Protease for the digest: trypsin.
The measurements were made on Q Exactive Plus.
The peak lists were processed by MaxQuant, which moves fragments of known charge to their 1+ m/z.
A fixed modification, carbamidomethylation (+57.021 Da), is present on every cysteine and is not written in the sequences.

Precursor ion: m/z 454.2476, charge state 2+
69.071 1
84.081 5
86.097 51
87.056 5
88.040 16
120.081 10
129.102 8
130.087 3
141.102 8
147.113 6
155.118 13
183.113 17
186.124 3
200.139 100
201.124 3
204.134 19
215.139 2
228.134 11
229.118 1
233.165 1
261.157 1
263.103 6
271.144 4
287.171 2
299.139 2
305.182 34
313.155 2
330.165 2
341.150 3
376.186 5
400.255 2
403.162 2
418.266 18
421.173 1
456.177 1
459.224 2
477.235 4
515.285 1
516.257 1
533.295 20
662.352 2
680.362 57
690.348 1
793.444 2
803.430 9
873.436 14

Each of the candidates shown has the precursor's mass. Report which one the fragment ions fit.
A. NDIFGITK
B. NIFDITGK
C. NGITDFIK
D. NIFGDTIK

Option B.

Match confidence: 0.99
Interpreted peaks:
imm K-NH3	84.081
imm L/I	86.097
a1	87.056
imm D	88.040
imm F	120.081
y1-H2O	129.102
y1-NH3	130.087
y1	147.113
y2-H2O	186.124
a2	200.139
y4-NH3(2+)	201.124
y2	204.134
internal-IT	215.139
b2	228.134
internal-DI	229.118
internal-FD	263.103
y3-H2O	287.171
y3	305.182
internal-DIT	330.165
internal-IFD	376.186
y4-H2O	400.255
y4	418.266
internal-FDIT	477.235
y5-H2O	515.285
y5	533.295
y6-H2O	662.352
y6	680.362
y7	793.444